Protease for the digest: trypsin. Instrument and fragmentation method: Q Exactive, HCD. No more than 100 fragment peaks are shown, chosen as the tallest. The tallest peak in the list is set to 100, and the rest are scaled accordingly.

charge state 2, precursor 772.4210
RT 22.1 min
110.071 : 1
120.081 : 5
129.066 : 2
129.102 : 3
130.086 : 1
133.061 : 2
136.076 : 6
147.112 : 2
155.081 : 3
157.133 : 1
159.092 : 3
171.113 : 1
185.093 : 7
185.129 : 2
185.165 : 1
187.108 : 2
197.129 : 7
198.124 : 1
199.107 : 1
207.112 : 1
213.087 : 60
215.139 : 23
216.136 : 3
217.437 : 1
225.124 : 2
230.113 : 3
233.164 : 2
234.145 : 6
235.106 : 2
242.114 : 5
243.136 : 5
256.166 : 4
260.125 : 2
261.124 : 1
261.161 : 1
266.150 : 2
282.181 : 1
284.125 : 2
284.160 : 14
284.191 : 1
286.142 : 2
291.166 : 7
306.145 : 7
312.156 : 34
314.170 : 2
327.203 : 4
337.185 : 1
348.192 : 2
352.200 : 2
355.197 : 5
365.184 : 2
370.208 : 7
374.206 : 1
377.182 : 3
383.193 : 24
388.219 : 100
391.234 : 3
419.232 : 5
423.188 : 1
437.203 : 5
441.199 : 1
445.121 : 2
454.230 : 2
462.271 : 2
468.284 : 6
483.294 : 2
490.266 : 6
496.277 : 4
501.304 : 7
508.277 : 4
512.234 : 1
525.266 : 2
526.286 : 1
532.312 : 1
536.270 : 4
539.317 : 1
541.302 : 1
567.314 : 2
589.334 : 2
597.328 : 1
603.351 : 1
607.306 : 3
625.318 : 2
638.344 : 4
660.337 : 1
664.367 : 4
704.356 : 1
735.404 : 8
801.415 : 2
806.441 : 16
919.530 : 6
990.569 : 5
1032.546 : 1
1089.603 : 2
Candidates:
  ELPDVAIAAYIPGSK	very high, 99%
Modified residues: none | Elemental formula: C71H114N16O22 | Calculated mass: 1542.8294 Da | Error: -1.2 ppm | Matched intensity: 78% | Bonds covered: 11 of 14
Annotation: y4 = 388.219, internal PD = 213.087, internal PDV = 312.156, internal PDVA = 383.193, a2 = 215.139, y8 = 806.441, y7 = 735.404, y4-18 = 370.208, internal AAY = 306.145, y5 = 501.304, y3 = 291.166, internal PD-28 = 185.093, imm Y = 136.076, y9 = 919.530, y2 = 234.145, internal IAAY = 419.232, internal IPGS = 355.197, b2 = 243.136, b4-18 = 437.203, internal PGS = 242.114, y10 = 990.569, internal PDVAI = 496.277, y6 = 664.367, internal AIA = 256.166, b5-18 = 536.270, internal AIAA = 327.203, b6-18 = 607.306, y1-18 = 129.102, y2-18 = 216.136, internal PG = 155.081, y5-18 = 483.294, internal AI = 185.129, y1 = 147.112, b2-18 = 225.124, internal DVA = 286.142, internal PDVAIA = 567.314, b6 = 625.318, internal AYI = 348.192, internal AY = 235.106, y1-17 = 130.086, internal YIP = 374.206, a6 = 597.328, internal VA = 171.113, internal AI-28 = 157.133, internal AY-28 = 207.112